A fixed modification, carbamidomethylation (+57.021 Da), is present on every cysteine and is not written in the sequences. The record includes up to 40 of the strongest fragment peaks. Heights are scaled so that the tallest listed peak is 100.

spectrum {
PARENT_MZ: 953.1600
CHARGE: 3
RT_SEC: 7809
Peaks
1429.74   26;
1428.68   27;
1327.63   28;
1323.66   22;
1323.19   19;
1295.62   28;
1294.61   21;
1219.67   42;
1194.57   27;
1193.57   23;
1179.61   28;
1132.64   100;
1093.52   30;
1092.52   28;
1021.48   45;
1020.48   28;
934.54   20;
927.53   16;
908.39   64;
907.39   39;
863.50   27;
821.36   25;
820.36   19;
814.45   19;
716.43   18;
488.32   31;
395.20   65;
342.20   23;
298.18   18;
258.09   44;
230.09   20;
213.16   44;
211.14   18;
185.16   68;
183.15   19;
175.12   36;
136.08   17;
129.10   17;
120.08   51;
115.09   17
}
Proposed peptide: VLEASPGRPSSMDTPLSPTAFIDSILR
Estimated probability: 0.90
Next best: none
Mods: none
Molecular formula: C125H205N33O41S
Calculated mass: 2856.4691 Da
Mass error: -3.8 ppm
Organism: Mus musculus
Precursor neutral mass: 2856.458 Da
Assignments: y1 175.12 | y4 488.32 | y6 716.43 | y7 863.50 | y8 934.54 | y10 1132.64 | y11 1219.67 | y22²⁺ 1179.61 | b2 213.16 | b3 342.20 | b13 1327.63 | b14 1428.68 | y15-H2O²⁺ 814.45 | a2 185.16 | int. PL-CO 183.15 | int. PL 211.14 | int. PLS 298.18 | immonium F 120.08

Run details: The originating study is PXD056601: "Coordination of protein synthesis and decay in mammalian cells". Taxonomy: Mus musculus. Peptides were generated by digestion with trypsin. Instrument = Orbitrap Exploris 480; fragmentation = HCD.